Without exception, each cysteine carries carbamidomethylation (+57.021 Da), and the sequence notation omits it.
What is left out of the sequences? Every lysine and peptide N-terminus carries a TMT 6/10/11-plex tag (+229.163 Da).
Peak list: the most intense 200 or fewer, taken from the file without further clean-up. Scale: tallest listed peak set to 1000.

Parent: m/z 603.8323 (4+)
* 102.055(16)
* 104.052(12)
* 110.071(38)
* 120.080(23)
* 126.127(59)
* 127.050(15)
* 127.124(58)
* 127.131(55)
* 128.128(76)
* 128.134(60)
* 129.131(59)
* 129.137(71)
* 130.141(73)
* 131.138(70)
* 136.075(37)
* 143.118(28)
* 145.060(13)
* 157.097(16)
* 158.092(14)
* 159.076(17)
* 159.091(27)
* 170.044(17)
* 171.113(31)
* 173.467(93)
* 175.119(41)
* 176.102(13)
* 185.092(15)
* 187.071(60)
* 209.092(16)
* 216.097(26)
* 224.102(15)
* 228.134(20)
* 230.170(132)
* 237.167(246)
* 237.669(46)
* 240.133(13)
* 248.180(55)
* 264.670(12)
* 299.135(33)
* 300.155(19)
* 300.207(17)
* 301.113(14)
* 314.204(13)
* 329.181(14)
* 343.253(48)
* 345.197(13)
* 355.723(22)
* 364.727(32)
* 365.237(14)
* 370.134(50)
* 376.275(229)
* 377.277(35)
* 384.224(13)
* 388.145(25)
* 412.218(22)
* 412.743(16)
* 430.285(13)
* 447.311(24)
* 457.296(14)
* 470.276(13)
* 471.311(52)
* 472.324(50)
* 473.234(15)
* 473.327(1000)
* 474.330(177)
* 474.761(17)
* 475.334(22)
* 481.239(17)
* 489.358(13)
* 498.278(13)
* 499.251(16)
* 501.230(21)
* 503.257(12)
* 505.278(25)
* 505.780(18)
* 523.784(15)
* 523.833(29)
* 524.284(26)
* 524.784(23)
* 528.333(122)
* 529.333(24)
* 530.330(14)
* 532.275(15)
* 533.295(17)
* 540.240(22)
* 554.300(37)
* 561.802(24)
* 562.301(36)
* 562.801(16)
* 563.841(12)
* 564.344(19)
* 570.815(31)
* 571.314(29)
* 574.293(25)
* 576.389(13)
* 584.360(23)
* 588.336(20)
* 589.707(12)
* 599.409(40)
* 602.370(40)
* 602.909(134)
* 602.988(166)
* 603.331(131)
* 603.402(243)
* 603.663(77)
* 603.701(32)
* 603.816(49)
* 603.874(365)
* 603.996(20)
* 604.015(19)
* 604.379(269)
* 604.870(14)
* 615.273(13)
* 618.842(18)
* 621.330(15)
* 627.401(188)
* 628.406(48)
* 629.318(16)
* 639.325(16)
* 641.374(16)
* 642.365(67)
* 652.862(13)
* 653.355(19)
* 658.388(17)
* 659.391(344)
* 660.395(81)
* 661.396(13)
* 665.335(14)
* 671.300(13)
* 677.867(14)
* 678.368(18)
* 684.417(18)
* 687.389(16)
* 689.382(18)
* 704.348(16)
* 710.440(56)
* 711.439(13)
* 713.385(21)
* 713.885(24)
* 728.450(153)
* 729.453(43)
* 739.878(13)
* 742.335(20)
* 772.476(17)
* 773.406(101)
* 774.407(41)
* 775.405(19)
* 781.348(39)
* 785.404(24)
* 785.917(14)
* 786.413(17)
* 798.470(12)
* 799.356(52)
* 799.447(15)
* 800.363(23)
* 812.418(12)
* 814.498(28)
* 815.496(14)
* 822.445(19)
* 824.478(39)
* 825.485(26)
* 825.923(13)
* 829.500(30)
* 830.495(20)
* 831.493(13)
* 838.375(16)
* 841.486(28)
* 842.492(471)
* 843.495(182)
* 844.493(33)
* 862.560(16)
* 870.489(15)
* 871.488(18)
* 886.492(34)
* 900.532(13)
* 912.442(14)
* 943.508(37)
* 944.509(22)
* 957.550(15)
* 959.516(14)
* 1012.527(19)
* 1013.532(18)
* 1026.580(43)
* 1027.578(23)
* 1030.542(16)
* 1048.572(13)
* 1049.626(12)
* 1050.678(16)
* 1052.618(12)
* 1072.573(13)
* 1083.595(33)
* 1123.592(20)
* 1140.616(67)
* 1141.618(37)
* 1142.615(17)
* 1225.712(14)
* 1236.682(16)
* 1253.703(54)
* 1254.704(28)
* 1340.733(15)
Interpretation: LQGVTNPSGGLSDGAGLGEPK
Chance of being right: 0.99
Mods: only the fixed ones
Elemental formula: C98[13C]8H176N26[15N]2O35
Calculated mass: 2411.3062 Da
Share of listed intensity explained: 58%
Bonds covered: 18 of 20
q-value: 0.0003
Protein match: Glucoamylase (CTHT_0002240, G0RZA2)
Residues: 155-175
Taxon: Chaetomium thermophilum
Neutral mass: 2411.300 Da
Order not fixed by the main ion series: P7-S8, G18-E19
Annotation:
102.055: immonium E
126.127: reporter ion
127.050: int(SG-H2O)
127.124: reporter ion
127.131: reporter ion
128.128: reporter ion
128.134: reporter ion
129.131: reporter ion
129.137: reporter ion
130.141: reporter ion
131.138: reporter ion
143.118: int(GL-CO)
145.060: int(SG)
157.097: int(GV)
159.076: int(GE-CO)
171.113: int(GL)
185.092: int(PS)
187.071: int(GE)
216.097: int(TN)
228.134: int(GGL)
230.170: intact tag
237.167: y(2)^2
237.669: y(2)^2 iso1
299.135: int(NPS)
300.155: int(LGE)
301.113: int(DGAG)
343.253: b(1)
376.275: y(1)
377.277: y(1) iso1
412.218: int(VTNP)
470.276: y(8)-H2O^2
471.311: b(2)
473.327: y(2)
474.330: y(2) iso1
475.334: y(2) iso2
499.251: int(PSGGLS)
528.333: b(3)
529.333: b(3) iso1
584.360: y(3)-H2O
599.409: a(4)
627.401: b(4)
628.406: b(4) iso1
641.374: y(4)-H2O
642.365: y(4)-NH3
659.391: y(4)
660.395: y(4) iso1
661.396: y(4) iso2
710.440: b(5)-H2O
711.439: b(5)-H2O iso1
728.450: b(5)
729.453: b(5) iso1
772.476: y(5)
785.917: y(15)^2
786.413: y(15)^2 iso1
814.498: a(6)
815.496: a(6) iso1
824.478: b(6)-H2O
825.485: b(6)-H2O iso1
829.500: y(6)
842.492: b(6)
843.495: b(6) iso1
844.493: b(6) iso2
900.532: y(7)
957.550: y(8)
1026.580: b(8)
1027.578: b(8) iso1
1072.573: y(9)
1083.595: b(9)
1123.592: b(10)-NH3
1140.616: b(10)
1141.618: b(10) iso1
1142.615: b(10) iso2
1225.712: a(11)
1236.682: b(11)-NH3
1253.703: b(11)
1254.704: b(11) iso1
1340.733: b(12)
Likely co-fragmented peptide: QVMVTGNYLAGAEAR/3 at m/z 603.66, with y(1) 175.119, b(2) 457.296, y(5) 503.257, y(6) 574.293, b(3) 588.336, b(7) 959.516

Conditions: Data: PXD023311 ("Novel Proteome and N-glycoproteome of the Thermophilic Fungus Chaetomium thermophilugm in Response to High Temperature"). Sample from Thermochaetoides thermophila. Sample conditions: strain: CGMCC 3.17990; material: mycelium; medium: CCM medium; time: 3 days growth; temperature: 30, 50 and 55 °C mixed in one TMT set; fraction: 12. Proteins were cut into peptides with trypsin. Recorded with HCD fragmentation (instrument: Q Exactive Plus).